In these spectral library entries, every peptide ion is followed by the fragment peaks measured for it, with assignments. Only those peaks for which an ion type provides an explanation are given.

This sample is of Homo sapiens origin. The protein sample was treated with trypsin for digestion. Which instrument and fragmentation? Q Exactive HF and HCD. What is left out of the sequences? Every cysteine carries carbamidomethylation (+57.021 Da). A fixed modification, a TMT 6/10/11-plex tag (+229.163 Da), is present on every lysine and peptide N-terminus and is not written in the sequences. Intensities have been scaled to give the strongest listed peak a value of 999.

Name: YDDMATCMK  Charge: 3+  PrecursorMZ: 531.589
133.0431 <105> <imm C(cam)>,
136.0757 <72> <imm Y>,
230.1700 <338> <tag ion>,
376.2753 <463> <y1+>,
393.2333 <38> <b1+>,
507.3159 <381> <y2+>,
508.2602 <142> <b2+>,
623.2871 <999> <b3+>,
667.3467 <117> <y3+>,
726.3318 <56> <a4+>,
754.3274 <318> <b4+>,
768.3938 <42> <y4+>,
797.3697 <43> <a5+>,
825.3656 <94> <b5+>
Estimated probability: 99%

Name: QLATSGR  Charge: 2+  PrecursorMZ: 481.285
112.0872 <180> <imm R-NH3>,
158.0924 <324> <y1-NH3+>,
175.1189 <516> <y1+>,
215.1137 <100> <y2-NH3+>,
230.1702 <999> <tag ion>,
302.1455 <92> <y3-NH3+>,
330.2336 <169> <a1+>,
358.2285 <370> <b1+>,
471.3127 <274> <b2+>,
491.2570 <82> <y5+>,
542.3499 <242> <b3+>,
604.3411 <105> <y6+>,
625.3857 <60> <b4-H2O+>,
643.3975 <71> <b4+>
Estimated probability: 99%

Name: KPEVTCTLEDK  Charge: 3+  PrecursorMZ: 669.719
230.1703 <999> <tag ion>,
294.2177 <79> <b1++>,
376.2758 <438> <y1+>,
407.2654 <351> <b3++>,
456.7993 <96> <b4++>,
491.3027 <145> <y2+>,
507.3232 <81> <b5++>,
587.3391 <94> <b6++>,
587.4282 <200> <b1+>,
620.3456 <197> <y3+>,
628.8571 <79> <b7-H2O++>,
694.4086 <180> <b8++>,
733.4291 <119> <y4+>,
834.4771 <93> <y5+>,
1420.7190 <77> <y10+>
Estimated probability: 99%